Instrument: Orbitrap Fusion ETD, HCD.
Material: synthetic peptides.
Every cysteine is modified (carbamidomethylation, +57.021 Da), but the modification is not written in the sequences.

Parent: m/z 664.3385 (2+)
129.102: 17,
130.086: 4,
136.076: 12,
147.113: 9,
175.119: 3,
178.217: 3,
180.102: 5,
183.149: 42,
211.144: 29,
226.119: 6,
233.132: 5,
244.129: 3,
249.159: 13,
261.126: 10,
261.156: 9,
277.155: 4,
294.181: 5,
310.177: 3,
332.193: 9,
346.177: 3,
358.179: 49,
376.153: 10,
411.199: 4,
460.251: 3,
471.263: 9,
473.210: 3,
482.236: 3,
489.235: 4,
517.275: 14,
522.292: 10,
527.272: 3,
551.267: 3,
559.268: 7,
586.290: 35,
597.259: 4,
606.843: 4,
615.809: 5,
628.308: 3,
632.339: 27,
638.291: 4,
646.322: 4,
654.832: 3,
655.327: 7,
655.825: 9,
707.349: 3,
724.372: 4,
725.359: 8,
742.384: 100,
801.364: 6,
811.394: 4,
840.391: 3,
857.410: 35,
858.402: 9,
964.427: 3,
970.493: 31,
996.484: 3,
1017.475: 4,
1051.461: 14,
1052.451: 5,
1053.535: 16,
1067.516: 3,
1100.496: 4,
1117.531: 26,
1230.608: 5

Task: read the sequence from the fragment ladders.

The precursor ion (m/z 664.3385, charge 2+) has a neutral mass of 1326.662 Da.

y-ion series, C-terminus onward, starting at 19.018 (water plus a proton):
y1 147.113: +128.095 = K
y2 261.156: +114.043 = N
y3 332.193: +71.037 = A
y4 460.251: +128.058 = Q
y5 517.275: +57.024 = G
y7 742.384: +225.109 = a gap (could be P + Q, in either order)
y8 857.410: +115.026 = D
y9 970.493: +113.083 = L/I
y10 1117.531: +147.038 = M(+15.99)
y11 1230.608: +113.077 = L/I
The whole peptide (MH+) lies 97.06 above the last y ion, matching P

b fragments, read from the N-terminus, starting with one proton (1.007):
b2 211.144: +210.137 = a gap (could be L/I + P, in either order)
b3 358.179: +147.035 = M(+15.99)
b4 471.263: +113.084 = L/I
b5 586.290: +115.027 = D
b7 811.394: +225.104 = a gap (could be P + Q, in either order)
b9 996.484: +185.090 = a gap (could be A + N, or G + Q, in either order)
b10 1067.516: +71.032 = A
From the last b ion up to MH+ less water: 242.14 = a gap (could be E + L/I, or K + N, in either order)

Together the steps give PLM(ox)LD<gap 225.104>GQANK, with each open stretch written as its mass. L is written for L/I.

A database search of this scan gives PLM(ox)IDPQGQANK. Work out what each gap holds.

225.104 = PQ (calculated 225.111)
Total: 1326.660 Da calculated, 1326.662 Da from the precursor.

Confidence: near certain
Peaks accounted for: 147.11 = y1 +K | 261.16 = y2 +N | 332.19 = y3 +A | 460.25 = y4 +Q | 517.28 = y5 +G | 742.38 = y7 +PQ | 857.41 = y8 +D | 970.49 = y9 +I | 1117.53 = y10 +M(ox) | 559.27 = y10++ | 1230.61 = y11 +L | 615.81 = y11++ | 211.14 = b2 +PL | 358.18 = b3 +M(ox) | 471.26 = b4 +I | 586.29 = b5 +D | 811.39 = b7 +PQ | 996.48 = b9 +GQ | 1067.52 = b10 +A | 129.10 = y1-H2O | 130.09 = y1-NH3 | 244.13 = y2-NH3 | 628.31 = y6-NH3 | 725.36 = y7-NH3 | 840.39 = y8-NH3 | 1053.54 = y10-CH4SO | 1100.50 = y10-NH3 | 527.27 = y10-CH4SO++ | 294.18 = b3-CH4SO | 522.29 = b5-CH4SO | 183.15 = a2 | 632.34 = prec-CH4SO++ | 655.33 = prec-H2O++ | 655.83 = prec-NH3++ | 226.12 = internal-PQ | 233.13 = internal-LM(ox)-CO | 261.13 = internal-LM(ox) | 376.15 = internal-M(ox)ID | 411.20 = internal-PQGQ | 473.21 = internal-M(ox)IDP | 482.24 = internal-PQGQA | 489.24 = internal-LM(ox)ID | 858.40 = y8 13C